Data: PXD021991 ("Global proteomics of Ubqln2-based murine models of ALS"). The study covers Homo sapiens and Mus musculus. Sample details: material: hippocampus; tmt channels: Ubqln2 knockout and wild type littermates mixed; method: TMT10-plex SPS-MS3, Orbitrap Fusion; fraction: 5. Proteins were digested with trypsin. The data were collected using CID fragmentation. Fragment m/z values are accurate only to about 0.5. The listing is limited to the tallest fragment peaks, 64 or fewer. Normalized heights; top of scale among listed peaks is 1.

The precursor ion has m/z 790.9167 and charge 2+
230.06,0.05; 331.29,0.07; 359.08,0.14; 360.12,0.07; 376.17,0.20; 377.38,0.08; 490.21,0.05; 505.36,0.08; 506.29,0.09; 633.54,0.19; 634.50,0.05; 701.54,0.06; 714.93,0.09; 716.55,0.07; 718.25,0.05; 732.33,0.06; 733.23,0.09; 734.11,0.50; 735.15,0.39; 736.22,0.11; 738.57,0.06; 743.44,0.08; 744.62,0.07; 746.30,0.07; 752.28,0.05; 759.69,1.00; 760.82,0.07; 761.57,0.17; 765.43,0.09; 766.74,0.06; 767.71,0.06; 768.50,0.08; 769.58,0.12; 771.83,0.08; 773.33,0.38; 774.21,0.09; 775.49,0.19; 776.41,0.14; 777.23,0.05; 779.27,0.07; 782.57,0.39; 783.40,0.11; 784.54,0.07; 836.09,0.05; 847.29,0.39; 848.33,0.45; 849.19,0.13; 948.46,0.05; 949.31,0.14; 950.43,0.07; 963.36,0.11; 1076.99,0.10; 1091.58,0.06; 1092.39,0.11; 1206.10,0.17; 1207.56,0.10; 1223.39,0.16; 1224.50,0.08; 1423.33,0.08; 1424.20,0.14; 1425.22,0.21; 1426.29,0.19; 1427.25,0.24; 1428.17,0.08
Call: [+229.1629]-EMEDTIQEK[+229.1629]
Confidence: confident
Modifications: a TMT 6/10/11-plex tag on the N-terminus and a TMT 6/10/11-plex tag on K9 | Monoisotopic mass: 1579.8169 Da | Error: +1.2 ppm | Share of listed intensity explained: 20% | Cleavages seen: 7 of 8 | Protein match: Dystonin (Dst, Q91ZU6) | Location: 4286-4294 | Taxon: Mus musculus
Annotation:
230.06,0.05 = ?; 331.29,0.07 = a1; 359.08,0.14 = b1; 360.12,0.07 = ?; 376.17,0.20 = y1; 377.38,0.08 = ?; 490.21,0.05 = b2; 505.36,0.08 = y2; 506.29,0.09 = ?; 633.54,0.19 = y3; 634.50,0.05 = y3 iso1; 701.54,0.06 = ?; 714.93,0.09 = ?; 716.55,0.07 = ?; 718.25,0.05 = ?; 732.33,0.06 = ?; 733.23,0.09 = ?; 734.11,0.50 = b4; 735.15,0.39 = ?; 736.22,0.11 = ?; 738.57,0.06 = ?; 743.44,0.08 = ?; 744.62,0.07 = ?; 746.30,0.07 = y4; 752.28,0.05 = ?; 759.69,1.00 = ?; 760.82,0.07 = ?; 761.57,0.17 = ?; 765.43,0.09 = ?; 766.74,0.06 = ?; 767.71,0.06 = ?; 768.50,0.08 = ?; 769.58,0.12 = ?; 771.83,0.08 = ?; 773.33,0.38 = ?; 774.21,0.09 = ?; 775.49,0.19 = ?; 776.41,0.14 = ?; 777.23,0.05 = ?; 779.27,0.07 = ?; 782.57,0.39 = ?; 783.40,0.11 = ?; 784.54,0.07 = ?; 836.09,0.05 = ?; 847.29,0.39 = y5; 848.33,0.45 = ?; 849.19,0.13 = ?; 948.46,0.05 = b6; 949.31,0.14 = ?; 950.43,0.07 = ?; 963.36,0.11 = ?; 1076.99,0.10 = ?; 1091.58,0.06 = y7; 1092.39,0.11 = ?; 1206.10,0.17 = ?; 1207.56,0.10 = ?; 1223.39,0.16 = ?; 1224.50,0.08 = ?; 1423.33,0.08 = ?; 1424.20,0.14 = ?; 1425.22,0.21 = ?; 1426.29,0.19 = ?; 1427.25,0.24 = ?; 1428.17,0.08 = ?